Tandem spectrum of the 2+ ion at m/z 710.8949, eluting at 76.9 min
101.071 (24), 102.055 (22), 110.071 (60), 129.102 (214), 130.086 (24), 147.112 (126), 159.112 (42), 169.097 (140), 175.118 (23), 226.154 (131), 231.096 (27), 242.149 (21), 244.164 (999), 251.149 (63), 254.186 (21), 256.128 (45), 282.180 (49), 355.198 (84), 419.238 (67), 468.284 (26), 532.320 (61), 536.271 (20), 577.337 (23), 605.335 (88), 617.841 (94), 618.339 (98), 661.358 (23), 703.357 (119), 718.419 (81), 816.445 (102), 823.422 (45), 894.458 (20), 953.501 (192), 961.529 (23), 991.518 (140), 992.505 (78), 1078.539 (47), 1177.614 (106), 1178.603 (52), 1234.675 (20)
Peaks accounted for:
mz,ion
147.112,y1
244.164,y2
703.357,y7
816.445,y8
953.501,y9
1234.675,y12
617.841,y12^2
661.358,y13^2
355.198,b4
468.284,b5
605.335,b6
718.419,b7
961.529,b10
1177.614,b12
129.102,y1-H2O
130.086,y1-NH3
226.154,y2-H2O
169.097,b2-H2O
159.112,a2
251.149,int. IH
256.128,int. SPA
282.180,int. PAI
419.238,int. PAIH
532.320,int. PAIHI
110.071,Imm-H
618.339,y12^2 isotope
What it could be:
- VSPAIHITAATDPK, probability 0.99
Monoisotopic mass: 1419.7722 Da; Error: +2.2 ppm; Bond coverage: 9 of 13; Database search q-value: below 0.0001

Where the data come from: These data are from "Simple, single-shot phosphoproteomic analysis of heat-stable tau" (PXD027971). Organisms in this study: Macaca mulatta and Rattus norvegicus. Sample conditions: material: dorsolateral prefrontal cortex; time: 19.5 years of age; age group: aged, low tau phosphorylation; extract: heat-stable fraction, total lysate (unenriched). Protease: trypsin. The mass spectrometer was Q Exactive.